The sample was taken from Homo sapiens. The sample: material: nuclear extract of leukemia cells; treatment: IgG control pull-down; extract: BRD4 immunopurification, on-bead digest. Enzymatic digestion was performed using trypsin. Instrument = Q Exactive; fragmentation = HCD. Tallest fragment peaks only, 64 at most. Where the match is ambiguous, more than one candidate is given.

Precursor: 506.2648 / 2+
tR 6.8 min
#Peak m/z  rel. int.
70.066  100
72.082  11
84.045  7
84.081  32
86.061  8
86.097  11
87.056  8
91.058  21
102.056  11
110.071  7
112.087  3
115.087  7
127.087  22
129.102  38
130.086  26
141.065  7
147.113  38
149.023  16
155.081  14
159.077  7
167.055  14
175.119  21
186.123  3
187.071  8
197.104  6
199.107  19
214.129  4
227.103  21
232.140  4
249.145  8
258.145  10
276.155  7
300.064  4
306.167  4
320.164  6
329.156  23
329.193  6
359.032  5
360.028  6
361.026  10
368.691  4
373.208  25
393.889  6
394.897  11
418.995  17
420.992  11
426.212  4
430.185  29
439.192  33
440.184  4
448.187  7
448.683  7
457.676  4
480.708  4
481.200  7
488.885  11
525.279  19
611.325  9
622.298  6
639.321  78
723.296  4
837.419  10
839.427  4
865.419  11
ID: GRDPVNPEK - confident
PTMs: none; Chemical formula: C42H70N14O15; Mass error: +0.5 ppm; Source protein: Multifunctional procollagen lysine hydroxylase and glycosyltransferase LH3 (PLOD3, O60568); Order not fixed by the main ion series: G1-R2
Marked peaks: immonium P at 70.066; immonium V at 72.082; immonium E-H2O at 84.045; immonium K-NH3 at 84.081; immonium N at 87.056; immonium E at 102.056; immonium R-NH3 at 112.087; y1-H2O at 129.102; y1-NH3 at 130.086; y1 at 147.113; b2-NH3 at 197.104; int PE-CO at 199.107; b2 at 214.129; int PE at 227.103; y2-H2O at 258.145; y2 at 276.155; b6²⁺ at 320.164; b3 at 329.156; b7²⁺ at 368.691; y3 at 373.208; b4 at 426.212; b5 at 525.279; a6 at 611.325; b6-NH3 at 622.298; b6 at 639.321; a8 at 837.419; b8 at 865.419